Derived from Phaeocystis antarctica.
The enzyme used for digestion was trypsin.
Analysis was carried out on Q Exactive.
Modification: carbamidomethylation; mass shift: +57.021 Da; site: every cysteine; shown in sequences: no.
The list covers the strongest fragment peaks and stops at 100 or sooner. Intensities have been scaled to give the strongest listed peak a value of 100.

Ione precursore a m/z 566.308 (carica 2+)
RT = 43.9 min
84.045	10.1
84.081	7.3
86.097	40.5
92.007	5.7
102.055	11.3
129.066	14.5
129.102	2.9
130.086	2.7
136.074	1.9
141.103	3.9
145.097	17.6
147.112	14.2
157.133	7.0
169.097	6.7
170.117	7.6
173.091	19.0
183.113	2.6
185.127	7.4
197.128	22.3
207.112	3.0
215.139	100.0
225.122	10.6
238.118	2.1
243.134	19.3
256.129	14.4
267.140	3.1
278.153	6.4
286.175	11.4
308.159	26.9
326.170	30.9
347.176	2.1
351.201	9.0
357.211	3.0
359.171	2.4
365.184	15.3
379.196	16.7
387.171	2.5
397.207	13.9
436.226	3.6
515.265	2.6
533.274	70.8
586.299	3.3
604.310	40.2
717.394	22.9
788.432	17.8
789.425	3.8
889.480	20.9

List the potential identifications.
#1 EITALAPASMK | high

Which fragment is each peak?
a2 at 215.139; y5 at 533.274; L/I immonium at 86.097; y6 at 604.310; b3-H2O at 326.170; y7 at 717.394; y9 at 889.480; b2 at 243.134; internal-TA at 173.091; y8 at 788.432; internal-TA-CO at 145.097; y3 at 365.184; internal-PAS at 256.129; y1 at 147.112; b4-H2O at 397.207; internal-ITA at 286.175; a1 at 102.055; b2-H2O at 225.122; E-H2O immonium at 84.045; internal-AL at 185.127; K-NH3 immonium at 84.081; internal-AL-CO at 157.133; internal-AP at 169.097; y2 at 278.153; internal-AP-CO at 141.103; y4 at 436.226; y6-H2O at 586.299; y5++ at 267.140; internal-TALA at 357.211; y1-H2O at 129.102; y1-NH3 at 130.086; y5-H2O at 515.265; internal-PASM at 387.171; y3-H2O at 347.176; internal-PAS-H2O at 238.118

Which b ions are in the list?
b2.

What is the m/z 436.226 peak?
The ion observed at m/z 436.226 is y4. It represents the last 4 residues (ASMK), charge 1+.